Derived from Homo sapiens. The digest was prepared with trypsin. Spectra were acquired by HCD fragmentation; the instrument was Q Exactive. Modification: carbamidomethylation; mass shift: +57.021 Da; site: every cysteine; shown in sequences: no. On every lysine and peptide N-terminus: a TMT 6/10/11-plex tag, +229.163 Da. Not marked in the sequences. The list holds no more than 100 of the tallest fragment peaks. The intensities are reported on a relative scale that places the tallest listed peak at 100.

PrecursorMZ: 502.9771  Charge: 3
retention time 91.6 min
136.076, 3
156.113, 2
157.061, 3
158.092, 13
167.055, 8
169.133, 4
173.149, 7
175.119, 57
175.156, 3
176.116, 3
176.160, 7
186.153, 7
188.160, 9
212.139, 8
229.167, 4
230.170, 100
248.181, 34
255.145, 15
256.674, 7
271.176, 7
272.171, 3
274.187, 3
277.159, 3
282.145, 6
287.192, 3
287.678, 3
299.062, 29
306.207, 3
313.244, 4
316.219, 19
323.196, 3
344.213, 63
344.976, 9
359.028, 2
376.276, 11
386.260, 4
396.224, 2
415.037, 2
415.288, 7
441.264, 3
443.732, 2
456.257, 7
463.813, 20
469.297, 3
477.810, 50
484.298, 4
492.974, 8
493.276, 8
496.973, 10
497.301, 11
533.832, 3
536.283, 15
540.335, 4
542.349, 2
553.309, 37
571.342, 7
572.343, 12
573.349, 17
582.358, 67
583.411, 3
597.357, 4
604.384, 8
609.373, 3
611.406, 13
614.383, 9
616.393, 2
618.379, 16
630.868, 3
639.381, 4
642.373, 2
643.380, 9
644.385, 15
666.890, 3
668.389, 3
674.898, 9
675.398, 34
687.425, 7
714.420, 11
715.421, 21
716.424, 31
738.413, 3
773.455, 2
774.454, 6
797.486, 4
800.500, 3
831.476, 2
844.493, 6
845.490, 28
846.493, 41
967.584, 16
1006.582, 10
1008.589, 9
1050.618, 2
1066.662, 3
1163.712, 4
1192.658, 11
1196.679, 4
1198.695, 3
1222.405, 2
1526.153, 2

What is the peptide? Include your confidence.
  NPVGKPPSPR, probability 99%

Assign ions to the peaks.
- y1, 175.12
- y2, 272.17
- y4, 456.26
- y5, 553.31
- y5²⁺, 277.16
- y7, 967.58
- y7²⁺, 484.30
- y8, 1066.66
- y8²⁺, 533.83
- y9, 1163.71
- y9²⁺, 582.36
- b1, 344.21
- b2, 441.26
- b3, 540.34
- b4, 597.36
- b5²⁺, 477.81
- b8²⁺, 618.38
- y1-NH3, 158.09
- y2-NH3, 255.15
- y5-NH3, 536.28
- y9-H2O²⁺, 573.35
- b5-NH3²⁺, 469.30
- b8-H2O²⁺, 609.37
- a1, 316.22
- p-H2O³⁺, 496.97
- p-NH3³⁺, 497.30
- int(PPS), 282.15
- int(PVGK), 611.41
- tag ion, 230.17

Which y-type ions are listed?
y1, y2, y4, y5, y7, y8 and y9.